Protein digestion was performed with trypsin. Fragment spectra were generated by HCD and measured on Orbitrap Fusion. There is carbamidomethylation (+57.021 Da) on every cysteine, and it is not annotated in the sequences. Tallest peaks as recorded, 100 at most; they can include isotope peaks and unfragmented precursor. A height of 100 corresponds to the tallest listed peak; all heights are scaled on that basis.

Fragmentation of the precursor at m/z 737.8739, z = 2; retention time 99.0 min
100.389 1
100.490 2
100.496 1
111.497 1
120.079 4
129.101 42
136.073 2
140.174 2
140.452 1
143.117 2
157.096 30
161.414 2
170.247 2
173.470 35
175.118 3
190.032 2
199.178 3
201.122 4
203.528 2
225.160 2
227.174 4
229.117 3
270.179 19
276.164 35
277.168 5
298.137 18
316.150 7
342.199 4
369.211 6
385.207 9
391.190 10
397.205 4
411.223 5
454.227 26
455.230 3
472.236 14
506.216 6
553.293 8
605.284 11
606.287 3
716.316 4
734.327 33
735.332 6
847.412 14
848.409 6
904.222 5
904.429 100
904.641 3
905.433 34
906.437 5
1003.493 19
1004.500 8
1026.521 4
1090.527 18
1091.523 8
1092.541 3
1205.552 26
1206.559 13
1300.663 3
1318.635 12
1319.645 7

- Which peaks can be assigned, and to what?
  175.118: y1 +R, 276.164: y2 +T, 391.190: y3 +D, 506.216: y4 +D, 605.284: y5 +V, 734.327: y6 +E, 847.412: y7 +I, 904.429: y8 +G, 1003.493: y9 +V, 1090.527: y10 +S, 1205.552: y11 +D, 1318.635: y12 +L, 157.096: b1 +[Carbamyl]-I, 270.179: b2 +L, 385.207: b3 +D, 472.236: b4 +S, 716.316: y6-H2O, 454.227: b4-H2O, 553.293: b5-H2O, 129.101: a1, 201.122: int(LD-CO), 229.117: int(LD), 298.137: int(LDS-H2O), 316.150: int(LDS), 342.199: int(IEV), 277.168: y2 13C, 455.230: b4-H2O 13C, 606.287: y5 13C, 735.332: y6 13C, 848.409: y7 13C, 905.433: y8 13C, 906.437: y8 13C2, 1004.500: y9 13C, 1091.523: y10 13C, 1206.559: y11 13C, 1319.645: y12 13C

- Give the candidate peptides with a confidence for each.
  * [Carbamyl]-ILDSVGIEVDDTR - strong

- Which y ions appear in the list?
  y1, y2, y3, y4, y5, y6, y7, y8, y9, y10, y11 and y12.

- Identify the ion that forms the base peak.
  Peak m/z 904.429 -> y8: the last 8 residues (GIEVDDTR), charge 1+.

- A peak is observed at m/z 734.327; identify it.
  m/z 734.327, ion y6, the last 6 residues (EVDDTR), charge 1+.

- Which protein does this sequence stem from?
  Large ribosomal subunit protein P2 (ROHU_009309, A0A498N7B5), residues 49 to 61.